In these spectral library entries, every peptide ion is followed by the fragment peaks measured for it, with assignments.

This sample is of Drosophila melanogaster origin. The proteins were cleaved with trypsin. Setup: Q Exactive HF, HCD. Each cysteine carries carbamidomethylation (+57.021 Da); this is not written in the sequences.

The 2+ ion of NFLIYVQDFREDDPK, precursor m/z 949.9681
136.076 6 "imm. Y";
147.113 16 "y1";
154.239 2;
175.120 3;
192.083 2;
215.140 11;
217.097 2;
226.155 17 "y2-H2O";
234.123 37 "a2";
243.133 3;
244.166 100 "y2";
262.118 40 "b2";
302.769 2;
347.207 3 "a3";
357.191 3 "b3-H2O";
358.176 5 "b3-NH3";
359.190 2 "y3";
375.203 70 "b3";
417.387 6;
471.262 2 "b4-NH3";
488.288 10 "b4";
538.267 2;
651.350 3 "b5";
663.272 17;
706.337 2 "y11++";
778.309 6;
815.479 6;
906.434 17 "y7";
963.474 2;
1005.422 10;
1020.992 3;
1021.468 7 "y8";
1022.450 2;
1047.550 3;
1053.457 3;
1056.767 2;
1114.035 2;
1132.517 2;
1142.562 3;
1143.059 7;
1149.517 10 "y9";
1168.493 28;
1224.539 2;
1248.605 11;
1249.593 6;
1252.596 3;
1253.094 6;
1272.669 3;
1273.654 9;
1274.632 2;
1281.599 14;
1282.578 9;
1393.642 3 "y11-H2O";
1394.647 14;
1411.653 26 "y11";
1524.730 12 "y12";
1540.740 6 "b12";
1541.721 8;
1583.765 6;
1637.806 4 "y13";
1638.766 9;
1639.745 3;
1655.770 79 "b13";
1669.485 7
Confidence: 99%

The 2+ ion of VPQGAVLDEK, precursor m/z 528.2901
84.045 14 "imm. E-H2O";
84.081 15 "imm. K-NH3";
86.097 36 "imm. L/I";
88.040 5 "imm. D";
101.071 15 "imm. Q";
102.055 6 "imm. E";
110.072 16;
115.087 8;
120.081 7;
129.066 6;
129.103 19 "y1-H2O";
130.086 11 "y1-NH3";
147.113 22 "y1";
158.092 7;
169.061 6;
169.134 11 "a2";
175.119 21;
181.097 5;
183.113 13;
186.088 24;
197.129 13 "b2";
201.123 100;
215.139 8;
226.082 6;
226.119 14;
227.067 7;
229.118 39;
232.141 6;
244.093 15;
258.145 18 "y2-H2O";
266.077 6;
268.129 14;
276.156 18 "y2";
284.088 34;
285.156 5;
286.139 7;
288.203 5;
289.163 9;
301.114 43;
303.166 8;
333.188 25;
398.166 6;
404.190 10;
424.182 10;
430.204 8;
448.216 19;
470.245 9 "y9-NH3++";
478.756 40 "y9++";
485.731 6;
494.191 10;
504.267 8 "y4";
547.284 14;
549.317 8;
618.342 6;
620.351 6;
644.293 10;
662.310 14;
681.355 6;
731.390 21 "y7";
732.384 10;
812.352 7;
829.380 10;
842.426 9 "y8-NH3";
859.450 6 "y8"
Confidence: 99%

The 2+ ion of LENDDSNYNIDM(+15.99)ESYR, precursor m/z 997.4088
171.113 5;
175.119 33 "y1";
200.139 7;
215.139 56 "a2";
220.056 37;
220.078 10;
226.082 11;
230.077 16 "internal-ND";
243.134 57 "b2";
249.092 6;
284.197 11;
338.181 14 "y2";
341.108 6;
345.105 20 "internal-NDD";
357.178 7 "b3";
375.236 16;
425.214 42 "y3";
456.133 6;
457.128 5;
472.206 13 "b4";
490.262 17;
497.281 24;
529.153 6;
554.255 27 "y4";
587.230 12 "b5";
637.297 33 "y5-CH4SO";
701.295 43 "y5";
752.320 64 "y6-CH4SO";
753.305 18 "y12-NH3++";
816.320 100 "y6";
865.408 23 "y7-CH4SO";
881.395 17;
917.332 6;
929.406 38 "y7";
933.469 29;
979.448 66 "y8-CH4SO";
1043.447 73 "y8";
1072.483 13;
1117.526 6;
1142.515 46 "y9-CH4SO";
1171.550 11;
1188.600 5;
1206.500 37 "y9";
1235.547 6;
1256.559 25 "y10-CH4SO";
1297.651 11;
1320.567 21 "y10";
1343.587 35 "y11-CH4SO";
1359.736 5;
1361.625 14;
1373.669 79;
1407.598 27 "y11";
1437.689 6;
1438.691 11;
1458.606 18 "y12-CH4SO";
1522.608 20 "y12";
1523.631 6;
1573.630 17;
1617.796 6;
1630.843 20;
1631.816 6;
1637.603 6;
1687.692 11 "y14-CH4SO";
1751.665 5 "y14"
Confidence: 99%

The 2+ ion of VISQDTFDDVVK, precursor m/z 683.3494
101.071 4 "imm. Q";
105.066 11;
110.071 6;
120.081 14 "imm. F";
129.103 9 "y1-H2O";
130.087 9 "y1-NH3";
133.043 2;
136.076 13;
143.118 11;
147.113 13 "y1";
159.092 6;
169.133 3;
171.112 5;
175.119 8;
181.060 5;
185.165 100 "a2";
197.129 4;
201.123 6 "internal-IS";
213.138 2;
213.160 29 "b2";
214.160 2;
215.138 2;
216.098 11 "internal-SQ";
217.081 2 "internal-DT";
246.181 8 "y2";
274.234 2;
300.191 2 "b3";
318.182 3;
325.185 5;
331.124 6 "internal-SQD";
345.249 2 "y3";
359.027 3;
378.128 3 "internal-FDD";
460.276 11 "y4";
524.748 4 "y9-H2O++";
575.304 9 "y5";
594.203 3;
665.357 2;
694.271 2;
704.381 2;
722.371 11 "y6";
727.381 13;
728.384 14;
740.350 6;
759.097 2;
778.440 5;
780.357 2;
809.291 2;
823.416 14 "y7";
849.480 5;
869.390 2;
879.417 5;
880.412 8;
908.367 3;
920.447 2;
938.448 28 "y8";
947.499 5;
1049.478 7 "y9-NH3";
1055.458 4;
1066.494 5 "y9";
1135.516 2 "y10-H2O";
1136.504 3 "y10-NH3";
1153.537 51 "y10";
1194.577 2
Confidence: 99%

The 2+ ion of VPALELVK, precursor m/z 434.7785
62.042 3;
62.079 3;
62.133 3;
62.139 12;
62.142 4;
62.155 4;
62.165 4;
64.753 5;
64.757 7;
67.541 6;
67.559 3;
70.062 4;
70.066 100 "imm. P";
70.484 3;
70.507 5;
70.511 4;
72.082 97 "imm. V";
73.678 5;
77.064 4;
84.045 4 "imm. E-H2O";
84.081 15 "imm. K-NH3";
86.097 49 "imm. L/I";
98.985 52;
104.053 17;
110.072 27;
119.874 3;
120.082 21;
129.103 25 "y1-H2O";
130.087 14 "y1-NH3";
136.076 15;
141.102 19 "internal-PA-CO";
147.113 35 "y1";
169.098 20 "internal-PA";
169.134 12 "a2";
175.090 13;
175.118 19;
185.163 3;
197.129 6 "b2";
208.954 3;
210.950 11;
244.167 21;
246.182 4 "y2";
247.108 3;
274.187 3;
274.219 5;
294.181 11;
295.145 3;
303.175 4;
314.170 5 "internal-ALE";
359.267 5 "y3";
385.244 89 "y7++";
411.223 13 "internal-PALE";
424.659 3;
424.738 4;
427.255 5 "internal-ALEL";
478.303 4;
488.309 4 "y4";
524.307 18 "internal-PALEL";
601.389 19 "y5";
607.566 3;
672.429 22 "y6";
722.795 3;
735.070 3;
759.560 4
Confidence: 99%

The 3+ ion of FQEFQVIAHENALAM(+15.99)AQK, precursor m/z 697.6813
147.113 15 "y1";
165.102 85;
175.118 14;
181.109 16;
185.164 15;
186.092 14;
200.140 7;
201.123 17;
209.104 46;
215.139 15;
218.578 40;
218.606 42;
231.114 8;
242.081 17;
258.145 18 "y2-NH3";
259.108 54 "b2-NH3";
275.171 8 "y2";
276.133 100 "b2";
304.175 8;
346.208 17 "y3";
375.201 16 "internal-FQV";
387.166 23 "b3-H2O";
388.153 16 "b3-NH3";
405.175 53 "b3";
421.219 8;
486.232 8;
493.241 13 "y4";
504.245 17 "internal-EFQV";
516.209 7;
532.776 8 "y10-CH4SO++";
564.283 16 "y5";
564.777 8 "y10++";
565.278 17;
595.268 14;
600.292 8 "y11++";
624.835 8;
633.298 64;
636.307 9;
706.367 8 "y13++";
794.402 15;
798.444 8 "y8-CH4SO";
825.415 9;
843.400 19;
843.933 15 "y15++";
844.425 18;
862.440 16 "y8";
876.455 21 "y16-CH4SO++";
908.459 18 "y16++";
908.948 13 "b16++";
927.485 17 "y9-CH4SO";
991.486 16 "y9";
1039.520 19;
1064.536 16;
1072.494 16;
1128.545 23 "y10";
1135.589 19 "y11-CH4SO";
1136.571 8;
1185.571 25;
1199.573 33 "y11";
1248.656 15;
1256.621 7;
1312.658 14 "y12";
1724.281 22;
1724.851 17
Confidence: 99%